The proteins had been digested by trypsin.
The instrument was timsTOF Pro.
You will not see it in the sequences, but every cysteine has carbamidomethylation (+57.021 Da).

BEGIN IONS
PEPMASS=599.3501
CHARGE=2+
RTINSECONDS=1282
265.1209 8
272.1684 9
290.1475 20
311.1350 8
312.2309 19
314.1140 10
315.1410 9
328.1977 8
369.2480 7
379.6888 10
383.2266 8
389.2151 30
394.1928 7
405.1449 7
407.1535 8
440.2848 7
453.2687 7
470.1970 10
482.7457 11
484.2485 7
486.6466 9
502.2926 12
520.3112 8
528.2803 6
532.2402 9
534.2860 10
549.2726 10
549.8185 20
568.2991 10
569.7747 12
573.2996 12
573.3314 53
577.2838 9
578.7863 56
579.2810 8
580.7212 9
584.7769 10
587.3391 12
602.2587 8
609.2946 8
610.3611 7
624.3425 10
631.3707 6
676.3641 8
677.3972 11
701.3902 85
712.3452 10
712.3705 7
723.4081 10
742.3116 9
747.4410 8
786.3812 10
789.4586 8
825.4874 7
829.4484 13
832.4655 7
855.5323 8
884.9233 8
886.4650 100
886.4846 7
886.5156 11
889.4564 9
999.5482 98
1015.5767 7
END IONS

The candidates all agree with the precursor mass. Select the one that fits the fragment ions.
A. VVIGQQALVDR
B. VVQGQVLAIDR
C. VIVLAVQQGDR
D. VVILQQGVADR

A.

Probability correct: 99%
Ions assigned:
y(8) 886.4650
y(9) 999.5482
y(6) 701.3902
y(5) 573.3314
y(3) 389.2151
y(10)++ 549.8185
y(2) 290.1475
b(3) 312.2309
y(7) 829.4484
y(4) 502.2926
b(4) 369.2480